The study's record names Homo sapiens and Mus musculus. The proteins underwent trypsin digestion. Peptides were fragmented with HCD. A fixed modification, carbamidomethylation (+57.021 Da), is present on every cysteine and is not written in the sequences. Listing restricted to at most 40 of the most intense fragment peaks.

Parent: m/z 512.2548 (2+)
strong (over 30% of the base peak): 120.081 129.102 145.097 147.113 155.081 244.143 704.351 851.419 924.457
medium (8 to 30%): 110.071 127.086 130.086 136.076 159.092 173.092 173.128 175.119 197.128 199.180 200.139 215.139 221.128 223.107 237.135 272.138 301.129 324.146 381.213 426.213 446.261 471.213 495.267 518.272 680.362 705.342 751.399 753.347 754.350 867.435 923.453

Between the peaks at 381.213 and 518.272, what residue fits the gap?
They sit 137.059 apart, and that matches histidine (H) (residue mass 137.059).

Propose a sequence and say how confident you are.
1) ATFWHYAK: 99%

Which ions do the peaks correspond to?
120.081 (imm(F)), 147.113 (y1), 129.102 (y1-18), 704.351 (y5), 155.081 (b2-18), 851.419 (y6), 145.097 (a2), 518.272 (y4), 130.086 (y1-17), 110.071 (imm(H)), 173.092 (b2), 381.213 (y3), 136.076 (imm(Y)), 471.213 (int(FWH)), 200.139 (y2-18), 159.092 (imm(W)), 301.129 (int(HY)), 426.213 (y6^2+), 324.146 (int(WH))

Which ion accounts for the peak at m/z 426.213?
The signal at m/z 426.213 is annotated y6^2+: the last 6 residues (FWHYAK), charge 2+.

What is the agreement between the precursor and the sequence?
We calculate m/z 512.2560, so the error is -2.3 ppm.

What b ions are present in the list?
b2.